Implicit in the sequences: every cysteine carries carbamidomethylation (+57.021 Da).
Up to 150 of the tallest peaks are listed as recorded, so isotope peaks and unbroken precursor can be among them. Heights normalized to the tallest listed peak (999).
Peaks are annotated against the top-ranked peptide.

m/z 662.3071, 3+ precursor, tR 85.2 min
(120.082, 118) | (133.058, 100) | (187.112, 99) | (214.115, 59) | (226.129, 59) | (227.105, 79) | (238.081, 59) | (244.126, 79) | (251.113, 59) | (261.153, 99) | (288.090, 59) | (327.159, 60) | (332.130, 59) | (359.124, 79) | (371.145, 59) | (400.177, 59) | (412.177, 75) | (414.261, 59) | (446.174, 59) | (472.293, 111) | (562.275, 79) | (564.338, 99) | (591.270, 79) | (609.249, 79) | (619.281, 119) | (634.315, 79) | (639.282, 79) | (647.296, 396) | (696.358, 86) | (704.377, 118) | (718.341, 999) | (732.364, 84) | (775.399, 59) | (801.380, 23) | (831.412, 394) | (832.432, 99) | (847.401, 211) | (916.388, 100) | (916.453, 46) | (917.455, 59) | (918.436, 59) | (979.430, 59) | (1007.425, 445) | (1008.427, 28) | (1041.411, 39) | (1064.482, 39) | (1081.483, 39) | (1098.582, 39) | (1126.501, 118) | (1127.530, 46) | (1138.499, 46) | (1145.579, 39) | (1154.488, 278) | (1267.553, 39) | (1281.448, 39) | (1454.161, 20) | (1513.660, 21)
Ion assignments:
120.082: immonium F
244.126: y(2)-NH3+
261.153: y(2)+
619.281: b(5)+
647.296: y(6)+
718.341: y(7)+
732.364: b(6)+
831.412: y(8)+
847.401: b(7)+
979.430: a(8)+
1007.425: b(8)+
1008.427: b(8)+ isotope
1138.499: y(10)+
1154.488: b(9)+
1267.553: b(10)+
Putative peptide: ERFEGLDCFLAGDDVNK
ID confidence: 99%
Monoisotopic mass: 1983.8996 Da
Error: -0.1 ppm
Matched intensity: 55%
Backbone bonds with an ion: 8 of 16
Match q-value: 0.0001
Order not fixed by the main ion series: E1-G5, G12-V15, N16-K17

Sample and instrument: Digested with trypsin. Data were collected on TripleTOF 5600.